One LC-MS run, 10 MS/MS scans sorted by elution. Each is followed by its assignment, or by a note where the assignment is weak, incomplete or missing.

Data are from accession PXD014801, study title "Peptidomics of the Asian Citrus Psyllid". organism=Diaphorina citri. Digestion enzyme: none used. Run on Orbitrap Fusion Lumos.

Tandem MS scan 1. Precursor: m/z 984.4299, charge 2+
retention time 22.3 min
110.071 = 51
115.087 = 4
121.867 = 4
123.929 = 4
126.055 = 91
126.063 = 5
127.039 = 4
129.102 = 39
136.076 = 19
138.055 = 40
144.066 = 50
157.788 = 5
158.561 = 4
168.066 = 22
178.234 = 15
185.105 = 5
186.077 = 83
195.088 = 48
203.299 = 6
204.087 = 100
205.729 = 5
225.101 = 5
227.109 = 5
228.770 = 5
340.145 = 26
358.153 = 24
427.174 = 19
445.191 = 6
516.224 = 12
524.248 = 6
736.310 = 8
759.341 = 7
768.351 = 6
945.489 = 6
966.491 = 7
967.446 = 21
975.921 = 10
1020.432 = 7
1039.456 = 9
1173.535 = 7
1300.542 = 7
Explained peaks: 110.071: immonium H | 136.076: immonium Y | 195.088: b2 | 340.145: b3-H2O | 358.153: b3 | 427.174: b4-H2O | 445.191: b4 | 516.224: b5 | 736.310: b7 | 975.921: prec-NH3^2 | 1020.432: b11-H2O
Peptide candidates:
1) HGYSAGYSAGSYKGNQYSA: probable

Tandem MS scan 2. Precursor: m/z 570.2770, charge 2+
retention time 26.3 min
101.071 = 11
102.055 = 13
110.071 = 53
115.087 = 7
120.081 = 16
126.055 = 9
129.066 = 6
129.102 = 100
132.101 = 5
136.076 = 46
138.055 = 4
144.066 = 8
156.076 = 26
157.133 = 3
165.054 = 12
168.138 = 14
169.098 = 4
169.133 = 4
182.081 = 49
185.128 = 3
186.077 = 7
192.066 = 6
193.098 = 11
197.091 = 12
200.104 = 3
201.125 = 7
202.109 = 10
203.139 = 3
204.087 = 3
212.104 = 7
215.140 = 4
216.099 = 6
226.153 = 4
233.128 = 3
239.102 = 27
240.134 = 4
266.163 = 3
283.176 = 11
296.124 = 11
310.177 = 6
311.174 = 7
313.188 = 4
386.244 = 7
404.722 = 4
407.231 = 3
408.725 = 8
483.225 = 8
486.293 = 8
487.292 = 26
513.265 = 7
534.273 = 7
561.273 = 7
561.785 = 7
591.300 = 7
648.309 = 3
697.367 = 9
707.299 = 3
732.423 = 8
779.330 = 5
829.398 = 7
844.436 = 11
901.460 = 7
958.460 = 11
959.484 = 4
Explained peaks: 120.081: immonium F | 136.076: immonium Y | 182.081: y1 | 212.104: b3 | 239.102: y2 | 240.134: b6-NH3^2 | 283.176: a4 | 296.124: y3 | 311.174: b4 | 513.265: y11^2 | 561.273: prec-H2O^2 | 697.367: b9 | 829.398: y9 | 844.436: b10 | 901.460: b11 | 958.460: b12
Peptide candidates:
1) GGPVKGSGGFGGY: probable

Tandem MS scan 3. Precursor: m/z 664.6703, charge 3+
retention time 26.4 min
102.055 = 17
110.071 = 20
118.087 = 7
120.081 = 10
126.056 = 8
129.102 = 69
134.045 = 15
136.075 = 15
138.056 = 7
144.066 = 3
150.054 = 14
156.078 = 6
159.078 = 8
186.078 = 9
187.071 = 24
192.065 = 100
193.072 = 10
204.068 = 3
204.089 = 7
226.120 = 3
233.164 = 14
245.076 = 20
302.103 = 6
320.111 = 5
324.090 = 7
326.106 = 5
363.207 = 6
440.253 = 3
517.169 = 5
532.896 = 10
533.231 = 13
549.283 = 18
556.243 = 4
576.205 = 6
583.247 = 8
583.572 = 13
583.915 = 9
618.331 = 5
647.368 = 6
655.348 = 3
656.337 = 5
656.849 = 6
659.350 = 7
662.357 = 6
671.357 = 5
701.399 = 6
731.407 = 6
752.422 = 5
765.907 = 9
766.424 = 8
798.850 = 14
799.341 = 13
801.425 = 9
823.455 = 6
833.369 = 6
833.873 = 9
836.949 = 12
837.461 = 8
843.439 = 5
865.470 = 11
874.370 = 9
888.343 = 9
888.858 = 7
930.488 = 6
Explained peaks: 102.055: immonium E | 120.081: immonium F | 134.045: y1 | 233.164: a2 | 245.076: y2-H2O | 302.103: y3-H2O | 320.111: y3 | 618.331: b5 | 701.399: b12^2 | 731.407: b6 | 765.907: b13^2 | 801.425: b14^2 | 836.949: b15^2 | 865.470: b16^2
Peptide candidates:
1) FLKNDIKKEDGLEAAGED: probable

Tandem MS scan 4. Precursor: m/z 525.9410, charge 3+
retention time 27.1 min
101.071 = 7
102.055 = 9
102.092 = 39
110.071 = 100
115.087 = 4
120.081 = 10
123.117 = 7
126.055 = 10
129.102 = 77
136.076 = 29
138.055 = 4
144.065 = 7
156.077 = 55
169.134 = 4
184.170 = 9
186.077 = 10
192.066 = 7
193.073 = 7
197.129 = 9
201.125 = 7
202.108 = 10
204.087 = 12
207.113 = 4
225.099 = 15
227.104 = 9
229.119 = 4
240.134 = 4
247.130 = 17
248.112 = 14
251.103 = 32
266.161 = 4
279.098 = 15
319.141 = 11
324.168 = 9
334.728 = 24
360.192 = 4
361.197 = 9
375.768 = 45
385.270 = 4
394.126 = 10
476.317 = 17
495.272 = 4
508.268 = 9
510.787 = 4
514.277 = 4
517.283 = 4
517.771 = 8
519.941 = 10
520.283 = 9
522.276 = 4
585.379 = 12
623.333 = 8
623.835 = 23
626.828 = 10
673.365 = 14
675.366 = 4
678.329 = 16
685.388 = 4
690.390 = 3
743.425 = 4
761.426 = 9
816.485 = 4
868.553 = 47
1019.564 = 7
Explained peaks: 110.071: immonium H | 136.076: immonium Y | 156.077: y1 | 202.108: b4-H2O^2 | 225.099: b2 | 319.141: y2 | 324.168: b3 | 360.192: internal-PVY | 519.941: prec-H2O^3 | 520.283: b5 | 626.828: y11^2 | 678.329: y5 | 690.390: b7 | 743.425: b8-H2O | 761.426: b8
Peptide candidates:
1) HSVPVVAAHPVYYH: probable

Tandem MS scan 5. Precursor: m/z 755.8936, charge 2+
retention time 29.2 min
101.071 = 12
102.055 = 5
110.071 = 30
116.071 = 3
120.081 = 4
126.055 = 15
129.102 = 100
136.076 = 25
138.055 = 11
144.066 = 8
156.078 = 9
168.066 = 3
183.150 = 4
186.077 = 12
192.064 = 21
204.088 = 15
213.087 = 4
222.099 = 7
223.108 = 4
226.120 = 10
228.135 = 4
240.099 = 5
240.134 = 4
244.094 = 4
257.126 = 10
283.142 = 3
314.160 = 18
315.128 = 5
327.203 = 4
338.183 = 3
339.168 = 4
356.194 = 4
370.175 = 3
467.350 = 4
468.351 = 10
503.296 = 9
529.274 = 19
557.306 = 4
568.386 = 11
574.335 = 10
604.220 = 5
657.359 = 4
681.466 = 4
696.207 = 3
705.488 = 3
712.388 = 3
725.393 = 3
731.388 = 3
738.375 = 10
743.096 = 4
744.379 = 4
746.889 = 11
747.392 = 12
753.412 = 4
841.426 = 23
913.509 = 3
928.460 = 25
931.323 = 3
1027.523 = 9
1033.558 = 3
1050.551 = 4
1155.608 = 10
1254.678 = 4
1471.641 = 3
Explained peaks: 101.071: a1 | 120.081: immonium F | 223.108: y2 | 240.099: b2-NH3 | 257.126: b2 | 327.203: internal-VQV | 338.183: b3-H2O | 339.168: b3-NH3 | 356.194: b3 | 744.379: y7 | 746.889: prec-H2O^2 | 747.392: prec-NH3^2 | 841.426: y8 | 928.460: y9 | 1027.523: y10 | 1155.608: y11 | 1254.678: y12
Peptide candidates:
1) QQVQVSPPGPNRFG: secure

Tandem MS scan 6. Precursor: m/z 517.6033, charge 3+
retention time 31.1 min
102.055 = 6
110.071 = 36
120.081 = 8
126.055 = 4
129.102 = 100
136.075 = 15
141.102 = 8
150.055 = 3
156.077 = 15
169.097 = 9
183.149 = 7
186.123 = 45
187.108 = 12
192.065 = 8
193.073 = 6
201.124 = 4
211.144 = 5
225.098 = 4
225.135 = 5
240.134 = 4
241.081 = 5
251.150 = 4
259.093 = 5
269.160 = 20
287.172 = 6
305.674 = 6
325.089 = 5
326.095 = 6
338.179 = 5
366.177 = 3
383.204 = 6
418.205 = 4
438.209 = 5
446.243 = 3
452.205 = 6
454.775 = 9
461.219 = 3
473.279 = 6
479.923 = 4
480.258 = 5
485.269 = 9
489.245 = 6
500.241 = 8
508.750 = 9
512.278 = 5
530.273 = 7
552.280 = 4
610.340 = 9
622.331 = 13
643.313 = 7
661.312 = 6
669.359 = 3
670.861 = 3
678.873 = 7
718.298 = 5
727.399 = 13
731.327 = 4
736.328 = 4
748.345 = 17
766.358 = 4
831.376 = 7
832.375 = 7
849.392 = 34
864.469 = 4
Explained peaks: no assignments
Peptide candidates: unknown

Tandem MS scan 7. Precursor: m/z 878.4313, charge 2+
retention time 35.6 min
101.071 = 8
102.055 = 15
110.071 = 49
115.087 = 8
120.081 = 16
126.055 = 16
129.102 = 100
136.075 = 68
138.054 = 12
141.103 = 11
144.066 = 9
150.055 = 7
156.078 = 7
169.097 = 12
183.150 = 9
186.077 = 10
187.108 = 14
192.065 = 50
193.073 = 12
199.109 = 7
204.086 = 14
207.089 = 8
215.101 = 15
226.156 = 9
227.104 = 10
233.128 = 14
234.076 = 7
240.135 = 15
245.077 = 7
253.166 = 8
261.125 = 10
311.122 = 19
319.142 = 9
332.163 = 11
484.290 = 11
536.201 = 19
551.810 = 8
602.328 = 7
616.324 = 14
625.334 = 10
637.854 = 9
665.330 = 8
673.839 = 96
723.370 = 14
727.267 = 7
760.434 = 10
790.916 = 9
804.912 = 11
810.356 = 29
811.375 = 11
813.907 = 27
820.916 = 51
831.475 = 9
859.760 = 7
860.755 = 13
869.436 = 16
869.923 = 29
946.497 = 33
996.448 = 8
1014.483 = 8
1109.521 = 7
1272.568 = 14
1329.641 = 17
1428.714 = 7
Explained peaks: 102.055: immonium E | 136.075: immonium Y | 187.108: a2 | 215.101: b2 | 245.077: internal-ED | 311.122: y2 | 484.290: b4 | 551.810: b9^2 | 616.324: b10^2 | 665.330: b11-NH3^2 | 673.839: b11^2 | 723.370: b12^2 | 760.434: b6 | 804.912: b13^2 | 810.356: y6 | 820.916: y13^2 | 831.475: b7 | 869.436: prec-H2O^2 | 869.923: prec-NH3^2 | 946.497: b8 | 1109.521: y9 | 1272.568: y10 | 1329.641: b11-NH3 | 1428.714: b12-NH3
Peptide candidates:
1) DVIRYIADREDVYE: secure

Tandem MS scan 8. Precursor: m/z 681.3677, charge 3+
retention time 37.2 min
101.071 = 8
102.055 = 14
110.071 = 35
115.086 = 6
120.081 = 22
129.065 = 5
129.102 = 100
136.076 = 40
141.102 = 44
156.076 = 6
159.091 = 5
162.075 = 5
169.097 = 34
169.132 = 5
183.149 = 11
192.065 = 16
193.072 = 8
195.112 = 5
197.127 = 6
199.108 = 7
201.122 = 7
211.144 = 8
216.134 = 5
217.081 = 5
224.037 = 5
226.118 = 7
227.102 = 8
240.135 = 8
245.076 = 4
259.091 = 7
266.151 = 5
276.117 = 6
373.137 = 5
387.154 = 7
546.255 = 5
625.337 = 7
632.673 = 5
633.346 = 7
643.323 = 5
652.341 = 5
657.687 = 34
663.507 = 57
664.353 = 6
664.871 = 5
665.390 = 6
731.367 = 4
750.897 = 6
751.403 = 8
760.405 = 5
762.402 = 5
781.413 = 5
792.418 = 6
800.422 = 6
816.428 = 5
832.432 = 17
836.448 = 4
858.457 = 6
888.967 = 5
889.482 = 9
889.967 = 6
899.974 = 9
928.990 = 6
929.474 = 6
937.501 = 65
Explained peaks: 110.071: immonium H | 120.081: immonium F | 136.076: immonium Y | 141.102: a2 | 169.097: b2 | 266.151: b3 | 546.255: internal-PLYGD | 625.337: y17^3 | 657.687: y18^3 | 664.871: y12^2 | 750.897: y14^2 | 751.403: y14^2 isotope | 832.432: y15^2 | 888.967: y16^2 | 928.990: y17-NH3^2 | 937.501: y17^2
Peptide candidates:
1) APPLYGDLGKHARDLFSKG: probable

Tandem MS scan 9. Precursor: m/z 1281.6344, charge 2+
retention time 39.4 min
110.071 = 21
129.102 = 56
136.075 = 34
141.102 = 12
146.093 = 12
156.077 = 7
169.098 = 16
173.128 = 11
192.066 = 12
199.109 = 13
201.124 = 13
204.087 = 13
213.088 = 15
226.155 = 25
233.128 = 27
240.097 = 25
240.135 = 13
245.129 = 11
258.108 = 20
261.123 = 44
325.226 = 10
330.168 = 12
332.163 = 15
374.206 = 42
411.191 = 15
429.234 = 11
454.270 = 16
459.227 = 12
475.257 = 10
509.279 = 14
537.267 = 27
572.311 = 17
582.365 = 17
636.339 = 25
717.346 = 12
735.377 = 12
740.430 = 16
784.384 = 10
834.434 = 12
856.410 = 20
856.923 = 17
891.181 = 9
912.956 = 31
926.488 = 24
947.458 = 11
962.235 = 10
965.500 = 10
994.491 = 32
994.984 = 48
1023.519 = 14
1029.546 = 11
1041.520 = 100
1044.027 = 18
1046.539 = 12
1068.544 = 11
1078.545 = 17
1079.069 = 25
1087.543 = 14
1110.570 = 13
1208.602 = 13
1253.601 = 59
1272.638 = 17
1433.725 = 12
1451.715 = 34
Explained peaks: 136.075: immonium Y | 173.128: internal-SL-CO | 199.109: internal-PT | 201.124: internal-SL | 213.088: internal-DP | 226.155: b2 | 233.128: internal-PY-CO | 258.108: y2-H2O | 261.123: internal-PY | 325.226: b3 | 330.168: internal-SLE | 374.206: internal-PYL | 411.191: internal-PDPT | 429.234: internal-VSLE | 454.270: b4 | 459.227: internal-PTPY | 475.257: internal-TPYL | 572.311: internal-PTPYL | 582.365: b5 | 636.339: internal-PYLYV | 717.346: b14-H2O^2 | 735.377: internal-PTPYLY | 740.430: b7 | 834.434: y7-NH3 | 856.410: b16^2 | 912.956: b17^2 | 926.488: b9 | 994.491: b18^2 | 994.984: b18^2 isotope | 1023.519: b10-H2O | 1041.520: b10 | 1044.027: b19^2 | 1078.545: b20-H2O^2 | 1087.543: b20^2 | 1208.602: b22^2 | 1253.601: b12 | 1272.638: prec-H2O^2 | 1451.715: b14
Peptide candidates:
1) PKVEKSAGEDPDPTPYLYVSLEQ: secure

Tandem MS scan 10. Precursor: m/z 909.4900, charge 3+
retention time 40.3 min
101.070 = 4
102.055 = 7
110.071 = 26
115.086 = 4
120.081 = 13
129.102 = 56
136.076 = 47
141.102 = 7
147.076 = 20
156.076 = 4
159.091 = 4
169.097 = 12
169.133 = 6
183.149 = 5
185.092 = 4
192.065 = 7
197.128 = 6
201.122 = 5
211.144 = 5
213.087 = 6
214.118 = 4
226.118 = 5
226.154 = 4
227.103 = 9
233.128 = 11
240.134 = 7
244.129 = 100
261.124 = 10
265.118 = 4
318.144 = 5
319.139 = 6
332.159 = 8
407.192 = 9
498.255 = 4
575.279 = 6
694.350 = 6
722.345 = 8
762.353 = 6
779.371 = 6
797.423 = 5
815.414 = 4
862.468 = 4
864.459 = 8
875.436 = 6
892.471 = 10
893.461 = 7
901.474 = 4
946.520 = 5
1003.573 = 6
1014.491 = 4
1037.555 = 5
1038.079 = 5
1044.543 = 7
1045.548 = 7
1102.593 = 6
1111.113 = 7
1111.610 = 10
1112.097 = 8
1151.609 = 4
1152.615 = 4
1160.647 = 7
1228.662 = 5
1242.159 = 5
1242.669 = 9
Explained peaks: 101.070: immonium Q | 102.055: immonium E | 110.071: immonium H | 136.076: immonium Y | 141.102: internal-PA-CO | 147.076: y1 | 169.097: internal-PA | 183.149: internal-LP-CO | 185.092: internal-PD-CO | 201.122: internal-LS | 211.144: internal-LP | 213.087: internal-PD | 226.118: y2-H2O | 227.103: y2-NH3 | 233.128: internal-YP-CO | 244.129: y2 | 261.124: internal-YP | 265.118: b2 | 318.144: b3-H2O | 407.192: y3 | 498.255: internal-PAISE | 722.345: y6 | 797.423: b14-NH3^2 | 862.468: b15^2 | 946.520: b17^2 | 1038.079: b19-NH3^2 | 1044.543: b9 | 1045.548: b9 isotope | 1102.593: b20-NH3^2 | 1111.113: b20^2 | 1111.610: b20^2 isotope | 1151.609: b21-H2O^2 | 1160.647: b21^2 | 1242.159: b22^2 | 1242.669: b22^2 isotope
Peptide candidates:
1) YTAIVQRPDTKHLSLPAISEVYPQ: probable